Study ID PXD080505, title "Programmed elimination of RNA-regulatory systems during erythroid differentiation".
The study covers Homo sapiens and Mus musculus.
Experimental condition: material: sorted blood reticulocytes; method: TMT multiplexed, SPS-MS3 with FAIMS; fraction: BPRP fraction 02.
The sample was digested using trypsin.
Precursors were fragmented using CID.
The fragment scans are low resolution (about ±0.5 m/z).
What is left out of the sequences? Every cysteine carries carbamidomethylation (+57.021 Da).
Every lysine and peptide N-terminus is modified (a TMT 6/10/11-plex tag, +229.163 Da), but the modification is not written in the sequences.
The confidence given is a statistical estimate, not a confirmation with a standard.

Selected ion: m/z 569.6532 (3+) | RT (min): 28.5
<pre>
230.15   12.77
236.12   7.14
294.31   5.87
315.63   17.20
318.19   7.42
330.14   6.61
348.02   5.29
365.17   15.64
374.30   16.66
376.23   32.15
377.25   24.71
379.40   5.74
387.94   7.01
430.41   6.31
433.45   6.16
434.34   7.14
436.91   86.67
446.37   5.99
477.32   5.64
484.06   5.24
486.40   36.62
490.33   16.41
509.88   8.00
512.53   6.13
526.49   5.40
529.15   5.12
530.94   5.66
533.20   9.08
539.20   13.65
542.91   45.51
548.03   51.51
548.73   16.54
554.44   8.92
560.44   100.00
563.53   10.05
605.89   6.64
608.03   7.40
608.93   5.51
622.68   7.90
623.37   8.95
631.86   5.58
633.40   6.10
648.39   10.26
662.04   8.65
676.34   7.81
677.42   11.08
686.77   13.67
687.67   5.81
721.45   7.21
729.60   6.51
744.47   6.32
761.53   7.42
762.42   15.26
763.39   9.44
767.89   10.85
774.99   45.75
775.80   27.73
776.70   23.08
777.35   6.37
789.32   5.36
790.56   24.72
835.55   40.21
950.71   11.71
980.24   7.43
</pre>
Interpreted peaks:
835.55  y6
560.44  y9^2+
294.31  b1^2+
379.40  b3^2+
436.91  b4^2+
486.40  b5^2+
542.91  b6^2+
686.77  b8^2+
318.19  y2-17
729.60  a3
623.37  y4 or b7^2+
ID: KAVDVLCQCR
Probability correct: 99%
Could also be: none
Mods: only the fixed ones; Chemical formula: C66[13C]8H129N19[15N]2O20S2; Precursor error: +0.3 ppm; Measured neutral mass: 1705.938 Da; Order not shown by the fragments: A2-V3, C7-Q8, C9-R10